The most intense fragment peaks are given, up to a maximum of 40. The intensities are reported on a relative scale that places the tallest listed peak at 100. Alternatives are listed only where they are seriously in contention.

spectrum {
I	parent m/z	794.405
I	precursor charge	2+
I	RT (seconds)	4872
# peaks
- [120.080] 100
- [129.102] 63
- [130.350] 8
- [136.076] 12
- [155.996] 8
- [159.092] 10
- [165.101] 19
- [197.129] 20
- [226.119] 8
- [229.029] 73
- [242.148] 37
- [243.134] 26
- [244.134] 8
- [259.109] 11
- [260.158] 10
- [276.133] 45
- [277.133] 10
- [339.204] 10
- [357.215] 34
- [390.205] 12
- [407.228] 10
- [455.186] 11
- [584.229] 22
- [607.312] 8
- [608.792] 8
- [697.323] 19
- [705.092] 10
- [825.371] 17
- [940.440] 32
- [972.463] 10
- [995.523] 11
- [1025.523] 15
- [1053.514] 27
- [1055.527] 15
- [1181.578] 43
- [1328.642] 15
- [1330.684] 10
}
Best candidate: KDIPNENELQFQI (0.99)
Share of listed intensity explained: 57% | Bond coverage: 6 of 12 | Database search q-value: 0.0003 | Protein match: AP-2 complex subunit beta (AP2B1, P63010) | Neutral mass: 1586.795 Da
Matched peaks: 260.158 = y2, 407.228 = y3, 244.134 = b2, 357.215 = b3, 940.440 = b8, 1053.514 = b9, 1181.578 = b10, 1328.642 = b11, 242.148 = y2-H2O, 243.134 = y2-NH3, 390.205 = y3-NH3, 226.119 = b2-H2O, 339.204 = b3-H2O, 1025.523 = a9, 276.133 = int. QF, 455.186 = int. PNEN, 584.229 = int. PNENE, 120.080 = F immonium

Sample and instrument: Sample organism: Homo sapiens. The digesting enzyme was Lys-N. Which instrument and fragmentation? Orbitrap Eclipse and HCD.